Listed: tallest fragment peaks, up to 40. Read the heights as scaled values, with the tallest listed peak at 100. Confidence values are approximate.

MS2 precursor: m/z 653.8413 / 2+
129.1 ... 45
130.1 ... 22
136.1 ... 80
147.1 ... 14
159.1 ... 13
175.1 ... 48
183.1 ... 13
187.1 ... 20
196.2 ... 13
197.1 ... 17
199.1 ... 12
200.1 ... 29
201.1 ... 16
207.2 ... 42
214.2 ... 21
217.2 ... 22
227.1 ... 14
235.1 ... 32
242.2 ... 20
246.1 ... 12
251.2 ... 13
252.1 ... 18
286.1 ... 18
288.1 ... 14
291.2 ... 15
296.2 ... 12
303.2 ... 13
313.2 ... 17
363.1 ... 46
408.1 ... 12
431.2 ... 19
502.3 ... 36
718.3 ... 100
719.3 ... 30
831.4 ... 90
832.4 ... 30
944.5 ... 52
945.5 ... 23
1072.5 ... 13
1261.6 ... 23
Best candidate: YAQLLSEAQQR - 99%
Modified residues: none | Molecular formula: C56H91N17O19 | Precursor mass error: +0.3 ppm | Backbone bonds with an ion: 8 of 10 | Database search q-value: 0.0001 | Residues the ladder does not order: Y1-A2, S6-E7
What each peak is: y1 = 175.1; a2 = 207.2; b2-H2O = 217.2; b2 = 235.1; y2-NH3 = 286.1; y2 = 303.2; b3 = 363.1; y3 = 431.2; y4 = 502.3; y6 = 718.3; y6+i = 719.3; y7 = 831.4; y7+i = 832.4; y8 = 944.5; y8+i = 945.5; y9 = 1072.5

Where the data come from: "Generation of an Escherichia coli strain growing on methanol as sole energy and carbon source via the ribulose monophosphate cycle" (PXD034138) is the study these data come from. The sample was sourced from Escherichia coli. Experimental condition: material: cells. The digesting enzyme was trypsin. Analysis was carried out on Orbitrap Fusion Lumos. MS2 resolution: low (0.5 m/z tolerance).